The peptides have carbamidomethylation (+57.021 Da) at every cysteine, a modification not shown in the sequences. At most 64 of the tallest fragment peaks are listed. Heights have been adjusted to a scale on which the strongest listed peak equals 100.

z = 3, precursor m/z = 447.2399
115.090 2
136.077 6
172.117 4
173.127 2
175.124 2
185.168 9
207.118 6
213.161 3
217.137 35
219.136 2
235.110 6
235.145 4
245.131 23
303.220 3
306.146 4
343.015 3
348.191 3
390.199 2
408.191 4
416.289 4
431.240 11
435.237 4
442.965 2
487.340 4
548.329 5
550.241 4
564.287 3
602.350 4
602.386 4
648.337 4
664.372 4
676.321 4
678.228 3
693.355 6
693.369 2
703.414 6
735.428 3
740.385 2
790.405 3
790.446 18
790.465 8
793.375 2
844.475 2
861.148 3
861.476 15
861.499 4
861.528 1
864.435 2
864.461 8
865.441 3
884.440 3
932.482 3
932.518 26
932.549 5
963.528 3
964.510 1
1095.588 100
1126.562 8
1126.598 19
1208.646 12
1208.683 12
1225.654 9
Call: MIYAASTDAIKR (near certain)
Modified residues: none; Calculated mass: 1338.6966 Da; Mass error: +1.0 ppm; Bond coverage: 8 of 11; Source protein: Cofilin actophorin (D915_000499, A0A4E0RNT7); Protein positions: 88-99; Measured neutral mass: 1338.698 Da
Fragment annotation: 303.22 = y2 | 487.34 = y4 | 703.41 = y6 | 790.45 = y7 | 861.48 = y8 | 431.24 = y8++ | 932.52 = y9 | 1095.59 = y10 | 1208.65 = y11 | 245.13 = b2 | 408.19 = b3 | 217.14 = a2 | 235.11 = internal-YA | 306.15 = internal-YAA | 348.19 = internal-IYA | 136.08 = immonium Y

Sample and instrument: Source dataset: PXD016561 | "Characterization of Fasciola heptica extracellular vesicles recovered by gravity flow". The sample originates from Fasciola hepatica. Sample conditions: material: extracellular vesicles from excretory-secretory products; time: adult stage, 5 h culture; extract: gravity flow dialysis isolation. Peptides were produced with trypsin as the protease.